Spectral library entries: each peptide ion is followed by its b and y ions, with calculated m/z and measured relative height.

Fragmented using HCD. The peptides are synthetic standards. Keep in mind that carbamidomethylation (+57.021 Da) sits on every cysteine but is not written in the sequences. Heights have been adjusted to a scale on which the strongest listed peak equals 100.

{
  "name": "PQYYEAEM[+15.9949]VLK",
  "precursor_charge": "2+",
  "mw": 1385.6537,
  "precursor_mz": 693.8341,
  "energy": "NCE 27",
  "peaks": [[147.113, 10, "y1"], [226.119, 100, "b2"], [260.197, 10, "y2"], [359.265, 4, "y3"], [389.182, 31, "b3"], [499.747, 1, "y8^2"], [506.301, 6, "y4"], [552.245, 7, "b4"], [581.278, 1, "y9^2"], [635.343, 5, "y5"], [645.308, 4, "y10^2"], [681.288, 6, "b5"], [706.380, 16, "y6"], [752.325, 3, "b6"], [835.423, 16, "y7"], [881.368, 4, "b7"], [998.486, 30, "y8"], [1028.403, 5, "b8"], [1127.471, 5, "b9"], [1161.550, 58, "y9"], [1240.555, 2, "b10"], [1289.608, 7, "y10"]]
}

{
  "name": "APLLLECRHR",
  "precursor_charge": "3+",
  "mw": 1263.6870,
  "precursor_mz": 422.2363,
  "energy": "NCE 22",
  "peaks": [[175.119, 8, "y1"], [282.181, 4, "b3"], [312.178, 1, "y2"], [314.658, 8, "y4^2"], [379.180, 2, "y5^2"], [435.722, 22, "y6^2"], [492.264, 45, "y7^2"], [548.806, 100, "y8^2"], [597.332, 35, "y9^2"]]
}

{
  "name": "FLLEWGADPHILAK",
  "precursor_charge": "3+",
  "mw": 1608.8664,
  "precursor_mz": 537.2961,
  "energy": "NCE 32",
  "peaks": [[147.113, 20, "y1"], [218.150, 22, "y2"], [261.160, 96, "b2"], [291.192, 11, "y5^2"], [331.234, 26, "y3"], [339.719, 84, "y6^2"], [374.244, 12, "b3"], [397.232, 7, "y7^2"], [432.751, 4, "y8^2"], [444.318, 19, "y4"], [461.261, 24, "y9^2"], [503.286, 6, "b4"], [554.301, 47, "y10^2"], [581.377, 15, "y5"], [618.822, 5, "y11^2"], [675.364, 7, "y12^2"], [678.430, 100, "y6"], [689.366, 2, "b5"], [731.906, 1, "y13^2"], [732.388, 1, "b13^2"], [746.387, 1, "b6"], [793.457, 20, "y7"], [864.494, 14, "y8"], [921.515, 55, "y9"], [932.451, 1, "b8"], [1107.595, 25, "y10"], [1236.637, 3, "y11"]]
}

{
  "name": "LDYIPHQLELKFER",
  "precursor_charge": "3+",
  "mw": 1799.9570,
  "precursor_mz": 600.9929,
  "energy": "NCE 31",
  "peaks": [[175.119, 5, "y1"], [226.119, 1, "y3^2"], [229.118, 14, "b2"], [290.166, 1, "y4^2"], [304.162, 1, "y2"], [346.708, 2, "y5^2"], [392.182, 22, "b3"], [451.230, 5, "y3"], [467.771, 1, "y7^2"], [505.266, 1, "b4"], [531.801, 2, "y8^2"], [579.325, 4, "y4"], [600.330, 21, "y9^2"], [648.857, 100, "y10^2"], [692.409, 4, "y5"], [705.399, 7, "y11^2"], [786.930, 8, "y12^2"], [821.452, 4, "y6"], [844.444, 9, "y13^2"], [934.536, 7, "y7"], [1062.594, 11, "y8"], [1109.563, 1, "b9"], [1199.653, 1, "y9"], [1296.706, 4, "y10"]]
}

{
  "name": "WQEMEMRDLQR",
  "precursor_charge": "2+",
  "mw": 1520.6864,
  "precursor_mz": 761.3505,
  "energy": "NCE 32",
  "peaks": [[175.119, 73, "y1"], [315.145, 36, "b2"], [409.719, 33, "y6^2"], [416.262, 100, "y3"], [444.188, 19, "b3"], [531.289, 14, "y4"], [539.760, 43, "y8^2"], [668.311, 18, "y10^2"], [991.412, 7, "b7"], [1106.439, 64, "b8"], [1347.582, 30, "b10"]]
}

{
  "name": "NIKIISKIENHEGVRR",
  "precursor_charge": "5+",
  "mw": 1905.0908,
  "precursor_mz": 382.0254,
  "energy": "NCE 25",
  "peaks": [[175.119, 26, "y1"], [228.134, 8, "b2"], [244.159, 16, "y4^2"], [251.809, 9, "y6^3"], [289.823, 10, "y7^3"], [308.680, 17, "y5^2"], [356.229, 6, "b3"], [370.532, 24, "y9^3"], [377.209, 92, "y6^2"], [413.230, 18, "y10^3"], [434.231, 19, "y7^2"], [442.241, 100, "y11^3"], [469.313, 20, "b4"], [473.937, 5, "b12^3"], [479.936, 65, "y12^3"], [498.752, 46, "y8^2"], [517.630, 56, "y13^3"], [555.294, 60, "y9^2"], [560.329, 36, "y14^3"], [582.397, 3, "b5"], [619.342, 12, "y10^2"], [662.858, 26, "y11^2"], [719.400, 7, "y12^2"]]
}

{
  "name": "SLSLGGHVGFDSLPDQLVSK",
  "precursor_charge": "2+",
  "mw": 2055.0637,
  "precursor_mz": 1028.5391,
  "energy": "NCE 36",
  "peaks": [[147.113, 50, "y1"], [201.123, 49, "b2"], [234.145, 100, "y2"], [288.155, 27, "b3"], [333.213, 38, "y3"], [446.297, 21, "y4"], [515.282, 8, "b6"], [551.293, 17, "y10^2"], [574.356, 18, "y5"], [652.341, 91, "b7"], [653.338, 26, "y12^2"], [751.410, 40, "b8"], [786.436, 70, "y7"], [808.431, 19, "b9"], [899.520, 7, "y8"], [955.486, 24, "b19^2"], [955.500, 24, "b10"], [986.552, 14, "y9"], [1070.526, 39, "b11"], [1101.579, 7, "y10"], [1157.559, 30, "b12"], [1270.643, 48, "b13"], [1305.668, 22, "y12"], [1404.737, 6, "y13"], [1482.722, 11, "b15"], [1610.781, 7, "b16"]]
}

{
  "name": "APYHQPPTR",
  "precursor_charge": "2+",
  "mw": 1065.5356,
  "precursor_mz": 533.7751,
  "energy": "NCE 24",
  "peaks": [[169.097, 17, "b2"], [175.119, 5, "y1"], [332.160, 9, "b3"], [368.198, 43, "y6^2"], [373.219, 5, "y3"], [449.730, 49, "y7^2"], [469.219, 22, "b4"], [470.272, 100, "y4"], [498.257, 92, "y8^2"], [597.278, 50, "b5"], [598.331, 46, "y5"], [694.331, 3, "b6"], [735.390, 30, "y6"], [898.453, 29, "y7"]]
}

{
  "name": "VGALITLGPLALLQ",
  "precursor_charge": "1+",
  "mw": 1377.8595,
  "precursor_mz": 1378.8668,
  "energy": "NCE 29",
  "peaks": [[147.076, 6, "y1"], [228.134, 8, "b3"], [260.160, 6, "y2"], [341.218, 35, "b4"], [373.245, 9, "y3"], [444.282, 11, "y4"], [454.302, 35, "b5"], [555.350, 55, "b6"], [654.419, 100, "y6"], [668.434, 53, "b7"], [711.440, 91, "y7"], [725.456, 55, "b8"], [822.508, 19, "b9"], [824.524, 23, "y8"], [925.572, 22, "y9"], [935.592, 33, "b10"], [1006.630, 90, "b11"], [1038.656, 3, "y10"], [1119.714, 60, "b12"], [1232.798, 19, "b13"]]
}

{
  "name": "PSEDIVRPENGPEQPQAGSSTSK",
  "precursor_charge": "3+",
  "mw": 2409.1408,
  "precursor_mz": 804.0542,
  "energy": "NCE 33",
  "peaks": [[147.113, 8, "y1"], [185.092, 23, "b2"], [234.145, 10, "y2"], [314.135, 7, "b3"], [335.193, 9, "y3"], [399.211, 2, "b7^2"], [422.225, 11, "y4"], [429.162, 32, "b4"], [431.717, 22, "y9^2"], [509.257, 8, "y5"], [542.246, 10, "b5"], [566.278, 23, "y6"], [569.280, 3, "b10^2"], [597.791, 4, "b11^2"], [608.794, 3, "y12^2"], [637.305, 32, "y13^2"], [637.315, 32, "y7"], [641.314, 5, "b6"], [646.318, 1, "b12^2"], [710.839, 17, "b13^2"], [765.374, 8, "y8"], [774.868, 12, "b14^2"], [797.415, 16, "b7"], [807.374, 3, "y16^2"], [862.427, 100, "y9"], [885.424, 12, "y17^2"], [934.958, 17, "y18^2"], [990.485, 8, "y10"], [991.500, 17, "y19^2"], [1023.511, 6, "b9"], [1049.014, 13, "y20^2"], [1113.535, 17, "y21^2"], [1119.528, 3, "y11"], [1137.553, 8, "b10"], [1157.051, 35, "y22^2"], [1194.575, 13, "b11"], [1216.580, 3, "y12"], [1273.602, 4, "y13"], [1420.670, 12, "b13"], [1548.729, 10, "b14"], [1613.740, 3, "y16"]]
}

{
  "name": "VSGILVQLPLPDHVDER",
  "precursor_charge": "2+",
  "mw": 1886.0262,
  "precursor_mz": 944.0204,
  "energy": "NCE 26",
  "peaks": [[175.119, 7, "y1"], [244.129, 4, "b3"], [304.162, 25, "y2"], [357.213, 9, "b4"], [419.188, 6, "y3"], [470.297, 19, "b5"], [518.257, 3, "y4"], [569.366, 10, "b6"], [655.316, 12, "y5"], [659.841, 4, "y11^2"], [697.424, 16, "b7"], [709.375, 5, "y12^2"], [765.917, 4, "y13^2"], [770.343, 3, "y6"], [810.508, 21, "b8"], [850.970, 4, "y15^2"], [867.396, 22, "y7"], [1020.645, 4, "b10"], [1077.532, 100, "y9"], [1190.616, 21, "y10"], [1318.675, 18, "y11"], [1369.784, 3, "b13"], [1417.743, 17, "y12"], [1468.852, 3, "b14"], [1530.828, 5, "y13"], [1583.879, 8, "b15"]]
}

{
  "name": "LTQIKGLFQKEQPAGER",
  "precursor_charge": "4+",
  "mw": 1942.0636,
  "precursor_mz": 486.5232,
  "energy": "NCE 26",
  "peaks": [[175.119, 4, "y1"], [215.139, 15, "b2"], [265.140, 10, "y5^2"], [343.198, 4, "b3"], [361.183, 15, "y3"], [397.204, 1, "y10^3"], [432.220, 6, "y4"], [456.282, 1, "b4"], [457.738, 5, "y8^2"], [472.273, 1, "b12^3"], [496.604, 5, "y13^3"], [515.308, 1, "b9^2"], [521.767, 4, "y9^2"], [528.303, 3, "b14^3"], [529.273, 33, "y5"], [534.298, 11, "y14^3"], [576.985, 29, "y15^3"], [595.302, 11, "y10^2"], [610.667, 100, "y16^3"], [641.398, 2, "b6"], [657.331, 9, "y6"], [680.354, 18, "y12^2"], [707.906, 4, "b12^2"], [744.402, 14, "y13^2"], [754.482, 2, "b7"], [786.374, 10, "y7"], [800.944, 8, "y14^2"], [914.469, 3, "y8"]]
}

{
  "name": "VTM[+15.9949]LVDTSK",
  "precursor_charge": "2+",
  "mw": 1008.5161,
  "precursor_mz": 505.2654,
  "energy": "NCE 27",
  "peaks": [[147.113, 4, "y1"], [201.123, 41, "b2"], [234.145, 5, "y2"], [335.193, 18, "y3"], [348.159, 12, "b3"], [405.207, 33, "y7^2"], [450.219, 26, "y4"], [455.731, 100, "y8^2"], [461.243, 10, "b4"], [549.288, 38, "y5"], [560.311, 2, "b5"], [662.372, 70, "y6"], [675.338, 1, "b6"], [776.386, 1, "b7"], [809.407, 91, "y7"], [910.455, 33, "y8"]]
}